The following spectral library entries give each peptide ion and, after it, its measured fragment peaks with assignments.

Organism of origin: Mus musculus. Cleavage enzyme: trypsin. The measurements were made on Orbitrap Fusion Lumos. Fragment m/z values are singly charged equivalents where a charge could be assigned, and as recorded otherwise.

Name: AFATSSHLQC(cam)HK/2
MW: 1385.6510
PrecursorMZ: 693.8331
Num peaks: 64
129.10 10 y1-H2O
130.09 5 y1-NH3
147.11 14 y1
173.09 9 internal AT
191.12 100 a2
210.02 10
219.11 94 b2
223.16 6 internal HL-CO
224.10 5
241.67 6
251.15 6 internal HL
266.16 9 y2-H2O
284.17 17 y2
290.15 33 b3
298.10 10 internal C(cam)H
345.21 18
391.20 10 b4
411.70 12 y6²⁺
444.21 23 y3
455.22 16 y7²⁺
513.31 10
526.26 5
530.28 19
539.25 7
540.26 15 y9-H2O²⁺
549.26 42 y9²⁺
553.28 8
554.25 14 y4-H2O
555.24 19 y4-NH3
572.26 28 y4
575.78 25 y10-H2O²⁺
584.78 39 y10²⁺
585.27 10
629.79 10
648.32 8
649.31 9 y11-H2O²⁺
658.31 9 y11²⁺
665.33 82
674.33 10 a7
675.83 9
676.31 9
685.34 51 y5
702.33 12 b7
713.31 8
725.36 9
815.41 12 b8
822.40 38 y6
868.38 11
885.39 7
909.44 38 y7
935.77 5
943.45 12 b9
951.42 6
996.47 94 y8
1022.45 7
1072.50 6
1079.52 7 y9-H2O
1097.52 59 y9
1103.50 14 b10
1150.54 13 y10-H2O
1168.55 60 y10
1169.53 11
1367.65 40
1382.24 6
Probability correct: 99%

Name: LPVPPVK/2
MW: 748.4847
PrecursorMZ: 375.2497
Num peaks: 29
84.08 1 imm(K-NH3)
86.10 9 imm(L/I)
120.08 1
126.05 2
129.10 5 y1-H2O
130.09 4 y1-NH3
136.08 1
147.11 7 y1
167.12 1 internal PP-CO
169.13 37 internal PV-CO
170.12 4
175.12 3
183.15 5 a2
195.11 4 internal PP
197.13 15 internal PV
210.03 2
211.14 5 b2
215.14 2
220.65 4 y4²⁺
246.18 3 y2
266.19 1
294.18 13 internal PVP
312.19 15
325.22 1 y3-H2O
343.23 19 y3
422.28 6 y4-H2O
440.29 100 y4
539.35 6 y5
636.41 7 y6
Probability correct: 99%

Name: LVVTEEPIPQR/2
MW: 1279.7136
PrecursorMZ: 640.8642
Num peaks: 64
120.08 7
129.10 34
133.06 5
136.08 36
145.10 5
147.11 5
156.08 20
159.08 5
160.04 7
167.08 8
169.13 13
173.09 7
173.13 15
175.12 18 y1
176.02 7
178.05 99
180.05 6
183.15 9
185.17 50 a2
201.12 12
210.03 38
213.16 46 b2
217.14 8
231.10 5
260.04 11
263.14 5
265.12 7
278.05 5
292.13 5
312.16 8
312.23 6 b3
329.19 13
339.20 17 internal IPQ
372.19 7
378.21 6
383.20 7 y3-NH3
400.23 27 y3
503.29 19
560.28 5
590.33 43
610.37 69 y5
630.35 5
631.35 6
661.37 100
679.45 11
739.42 25 y6
760.44 30
794.34 5
842.51 5
861.49 19
868.46 22 y7
912.48 5
913.49 5
948.51 42
969.51 66 y8
970.53 5
999.47 7
1000.49 10
1007.49 5
1036.48 5
1068.58 63 y9
1165.56 5
1279.67 34
1689.92 9
Probability correct: 99%

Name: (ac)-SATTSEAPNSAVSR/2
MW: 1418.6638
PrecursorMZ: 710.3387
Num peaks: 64
155.08 2
171.08 3
175.12 4 y1
178.05 3
183.08 11 b2-H2O
185.09 5
187.14 3
201.09 3 b2
220.93 11
226.12 2
238.12 2
240.13 2
256.13 6
262.15 6 y2
263.95 13
265.96 4
268.13 3
274.14 3 a3
278.91 6
284.12 18 b3-H2O
302.14 10 b3
318.13 3
320.94 5
322.94 100
361.22 3 y3
364.95 16
365.70 3 y7²⁺
365.96 19
367.16 9
370.17 2 internal APNS
380.97 3
385.17 30 b4-H2O
398.94 6
403.18 5 b4
432.26 2 y4
436.18 3
440.95 3
454.20 16
455.96 14
469.24 3 internal PNSAV
472.21 10 b5-H2O
500.99 6
519.29 3 y5
576.99 6
583.24 5
591.26 4
592.29 4
601.25 5 b6-H2O
633.33 2 y6
654.28 2
692.33 2
713.36 3 y7-NH3
730.39 98 y7
784.39 3 y8-NH3
801.42 55 y8
912.46 2 y9-H2O
930.47 32 y9
999.48 3 y10-H2O
1017.50 52 y10
1082.53 2
1118.55 27 y11
1133.58 3
1219.59 3 y12
1418.67 15
Probability correct: 99%

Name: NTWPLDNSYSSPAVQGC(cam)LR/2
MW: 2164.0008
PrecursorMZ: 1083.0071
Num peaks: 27
159.09 62 imm(W)
178.05 36
183.15 11
188.24 9
216.10 24 b2
285.39 12
326.17 13
384.17 13 b3-H2O
402.53 9
589.15 11
633.31 20 y5
662.34 12
760.34 11
829.35 12
842.52 13
882.93 26
900.47 71 y8
987.51 46 y9
1074.53 66 y10
1237.60 32 y11
1324.63 16 y12
1390.51 12
1438.67 36 y13
1553.69 22 y14
1554.71 24 y14 isotope
1763.84 100 y16
1765.83 27
Probability correct: 99%

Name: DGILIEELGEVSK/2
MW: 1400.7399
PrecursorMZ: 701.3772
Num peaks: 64
169.10 12
187.14 19
195.09 11
199.18 80
211.12 16
212.10 29
215.14 15
227.18 25
233.13 13
234.14 9 y2
239.11 46
253.19 11
258.14 18 a3
286.14 86 b3
333.22 9 y3
345.10 14
352.20 10
359.17 12
380.19 10
399.22 34 b4
437.29 24
447.27 13
458.19 11
465.28 33
473.22 12
519.28 30 y5
530.24 8
584.38 9
596.30 9
596.83 12
605.83 8
612.37 13
627.24 9
632.36 30 y6
644.28 13
652.36 16
676.38 20
695.40 10
731.41 11
740.40 11
761.41 26 y7
767.39 12
787.93 10
795.44 12
796.95 10
823.44 18
824.44 12
840.47 10
872.44 12 y8-H2O
890.45 100 y8
921.58 9
937.49 20
994.51 30
1003.53 79 y9
1091.53 12
1108.56 18
1116.61 59 y10
1140.59 8
1192.63 17
1193.65 9
1210.64 13
1378.74 9
1378.76 32
1491.83 17
Probability correct: 99%